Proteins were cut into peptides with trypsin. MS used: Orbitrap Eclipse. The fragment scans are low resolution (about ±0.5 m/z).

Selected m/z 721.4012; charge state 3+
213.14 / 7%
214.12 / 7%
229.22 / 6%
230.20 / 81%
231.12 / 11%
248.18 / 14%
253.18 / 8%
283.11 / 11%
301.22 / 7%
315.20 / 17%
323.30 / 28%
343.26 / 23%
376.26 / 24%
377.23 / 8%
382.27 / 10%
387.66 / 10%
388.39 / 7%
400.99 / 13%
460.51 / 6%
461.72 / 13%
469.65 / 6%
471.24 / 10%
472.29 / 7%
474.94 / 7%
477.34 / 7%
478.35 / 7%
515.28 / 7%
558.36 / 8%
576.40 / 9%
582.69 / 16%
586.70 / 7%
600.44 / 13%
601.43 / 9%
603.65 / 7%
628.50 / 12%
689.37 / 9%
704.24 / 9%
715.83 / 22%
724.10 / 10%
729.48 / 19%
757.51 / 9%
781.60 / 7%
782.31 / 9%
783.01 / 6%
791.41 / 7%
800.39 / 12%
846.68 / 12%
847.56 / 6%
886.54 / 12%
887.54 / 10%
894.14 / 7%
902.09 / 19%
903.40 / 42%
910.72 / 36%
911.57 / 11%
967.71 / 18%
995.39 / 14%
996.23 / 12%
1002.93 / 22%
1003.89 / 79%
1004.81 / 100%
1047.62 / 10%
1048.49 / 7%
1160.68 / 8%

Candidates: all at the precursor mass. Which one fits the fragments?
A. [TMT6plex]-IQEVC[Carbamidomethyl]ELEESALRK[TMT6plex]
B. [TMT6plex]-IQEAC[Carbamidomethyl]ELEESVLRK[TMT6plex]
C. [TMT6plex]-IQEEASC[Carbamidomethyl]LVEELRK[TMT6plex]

C - [TMT6plex]-IQEEASC[Carbamidomethyl]LVEELRK[TMT6plex]. Per candidate, the matched b and y ions number 9 for A, 10 for B and 18 for C.

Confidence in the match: almost certain
Fragment matches: 315.20 [a1] | 323.30 [y3^2] | 343.26 [b1] | 376.26 [y1] | 377.23 [y1 M+1] | 471.24 [b2] | 558.36 [y7^2] | 600.44 [b3] | 628.50 [y3-NH3] | 729.48 [b4] | 757.51 [y4-NH3] | 782.31 [y11^2 or b5-H2O] | 800.39 [b5] | 846.68 [y12^2] | 886.54 [y5-NH3] | 894.14 [b13^2] | 903.40 [y5] | 910.72 [y13^2] | 1047.62 [b7] | 1048.49 [b7 M+1] | 1160.68 [b8]